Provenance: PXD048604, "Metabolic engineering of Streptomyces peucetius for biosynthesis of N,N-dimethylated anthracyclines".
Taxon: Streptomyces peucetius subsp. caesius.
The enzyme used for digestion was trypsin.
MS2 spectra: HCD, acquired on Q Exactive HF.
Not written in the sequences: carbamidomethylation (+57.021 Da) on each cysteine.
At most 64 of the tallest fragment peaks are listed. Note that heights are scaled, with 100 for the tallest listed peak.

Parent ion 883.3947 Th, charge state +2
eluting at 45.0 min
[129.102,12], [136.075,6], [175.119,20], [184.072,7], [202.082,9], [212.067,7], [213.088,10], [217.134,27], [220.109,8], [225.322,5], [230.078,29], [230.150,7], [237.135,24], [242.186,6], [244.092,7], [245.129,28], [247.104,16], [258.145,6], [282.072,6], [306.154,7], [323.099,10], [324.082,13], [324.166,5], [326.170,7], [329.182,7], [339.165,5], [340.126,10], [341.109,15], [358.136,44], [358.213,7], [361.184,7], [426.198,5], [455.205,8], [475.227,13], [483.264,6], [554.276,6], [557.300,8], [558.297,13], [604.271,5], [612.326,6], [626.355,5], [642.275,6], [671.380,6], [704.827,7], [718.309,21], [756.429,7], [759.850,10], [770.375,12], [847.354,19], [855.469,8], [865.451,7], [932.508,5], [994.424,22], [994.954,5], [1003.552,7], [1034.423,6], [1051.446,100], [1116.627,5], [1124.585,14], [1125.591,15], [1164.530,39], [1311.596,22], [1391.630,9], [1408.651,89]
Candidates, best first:
#1 NDQPFLGFENENGER 99%
Chemical formula: C75H108N22O28; Error: +2.6 ppm; Intensity explained: 64%; Cleavages seen: 12 of 14; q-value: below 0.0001; Neutral mass: 1764.775 Da
Peak assignments: y1 175.119; a2 202.082; b2-H2O 212.067; internal PF-CO 217.134; b2 230.078; internal DQ 244.092; internal PF 245.129; b3-H2O 340.126; b3-NH3 341.109; b3 358.136; internal PFL 358.213; y3 361.184; y4 475.227; y5 604.271; y12++ 704.827; y6 718.309; y13-H2O++ 759.850; y7 847.354; y8 994.424; y9-NH3 1034.423; y9 1051.446; y10 1164.530; y11 1311.596; y12-NH3 1391.630; y12 1408.651